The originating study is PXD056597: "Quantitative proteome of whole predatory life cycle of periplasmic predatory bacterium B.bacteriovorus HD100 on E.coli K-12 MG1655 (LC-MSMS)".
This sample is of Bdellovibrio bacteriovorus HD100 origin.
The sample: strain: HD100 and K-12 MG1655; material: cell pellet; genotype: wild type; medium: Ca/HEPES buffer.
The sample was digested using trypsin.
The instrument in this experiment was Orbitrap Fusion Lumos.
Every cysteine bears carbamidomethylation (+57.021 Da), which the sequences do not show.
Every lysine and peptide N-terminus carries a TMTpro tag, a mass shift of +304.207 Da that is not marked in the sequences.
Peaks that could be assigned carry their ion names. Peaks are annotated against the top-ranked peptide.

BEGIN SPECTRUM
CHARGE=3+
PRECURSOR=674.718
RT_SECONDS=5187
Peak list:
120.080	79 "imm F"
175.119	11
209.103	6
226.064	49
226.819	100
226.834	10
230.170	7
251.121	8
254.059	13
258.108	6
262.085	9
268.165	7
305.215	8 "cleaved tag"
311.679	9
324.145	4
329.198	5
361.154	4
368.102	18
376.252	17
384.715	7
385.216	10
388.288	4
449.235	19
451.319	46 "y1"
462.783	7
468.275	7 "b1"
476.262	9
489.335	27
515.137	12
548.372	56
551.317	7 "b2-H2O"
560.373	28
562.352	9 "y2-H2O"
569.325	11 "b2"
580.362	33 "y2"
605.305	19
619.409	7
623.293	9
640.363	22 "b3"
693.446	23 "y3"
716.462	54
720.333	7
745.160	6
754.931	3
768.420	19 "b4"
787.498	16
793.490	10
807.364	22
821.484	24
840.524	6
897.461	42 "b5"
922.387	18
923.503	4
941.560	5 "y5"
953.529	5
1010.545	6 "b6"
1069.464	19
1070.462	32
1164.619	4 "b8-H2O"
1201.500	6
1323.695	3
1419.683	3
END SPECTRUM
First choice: YTAQELATFLEK
Confidence in the match: very high
Calculated monoisotopic mass: 2021.1330 Da | Bonds covered: 10 of 11 | Protein: EF-hand domain-containing protein (Bd2414, Q6MKH7) | Position in protein: 89-100 | Species: Bdellovibrio bacteriovorus | Precursor neutral mass: 2021.132 Da
Probably co-isolated: ALANFMFDSDEAMVR (3+, m/z 674.33): y1 175.12, y4 476.26, b2 489.34, b3 560.37, y5 605.31, y6 720.33, y7 807.36, b5 821.48, y8 922.39, y9 1069.46